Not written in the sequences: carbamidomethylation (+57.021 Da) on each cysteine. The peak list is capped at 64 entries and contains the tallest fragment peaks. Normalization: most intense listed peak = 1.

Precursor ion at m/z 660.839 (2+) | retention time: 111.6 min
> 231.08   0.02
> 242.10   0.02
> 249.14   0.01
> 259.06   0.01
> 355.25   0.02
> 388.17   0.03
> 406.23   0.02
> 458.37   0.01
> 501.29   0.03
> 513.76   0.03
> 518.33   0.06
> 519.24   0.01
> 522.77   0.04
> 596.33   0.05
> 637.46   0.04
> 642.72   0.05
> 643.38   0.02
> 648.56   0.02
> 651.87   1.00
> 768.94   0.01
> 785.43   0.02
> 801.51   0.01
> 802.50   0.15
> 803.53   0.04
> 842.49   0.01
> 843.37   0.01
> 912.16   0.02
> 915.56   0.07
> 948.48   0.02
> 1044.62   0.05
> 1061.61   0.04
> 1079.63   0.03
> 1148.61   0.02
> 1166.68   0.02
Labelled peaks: 355.25 is y3 +LSK(+8) | 518.33 is y4 +Y | 802.50 is y6 +FH | 915.56 is y7 +L | 1044.62 is y8 +E | 522.77 is y8++ | 596.33 is y9++ +F | 406.23 is b3 +EFE | 1079.63 is b8 | 637.46 is y5-H2O | 513.76 is y8-H2O++ | 388.17 is b3-H2O | 501.29 is b4-H2O | 948.48 is b7-H2O | 1061.61 is b8-H2O | 1148.61 is b9-H2O | 249.14 is a2 | 651.87 is precursor-H2O++
Best match: EFELFHYLSK(+8)
Conf.: confident
Competing matches: none found
PTMs: a heavy SILAC label on K10
Molecular formula: C58[13C]6H89N11[15N]2O17
Backbone bonds with an ion: 7 of 9
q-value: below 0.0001
Source protein: Transcriptional regulatory protein WalR (walR, A6QD57)
Order not shown by the fragments: F5-H6, S9-K10

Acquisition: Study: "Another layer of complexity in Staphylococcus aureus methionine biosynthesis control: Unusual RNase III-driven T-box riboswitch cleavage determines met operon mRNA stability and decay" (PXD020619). The sample was taken from Staphylococcus aureus subsp. aureus str. Newman. Cleaved with trypsin. Fragmentation used: CID. The fragment scans are low resolution (about ±0.5 m/z).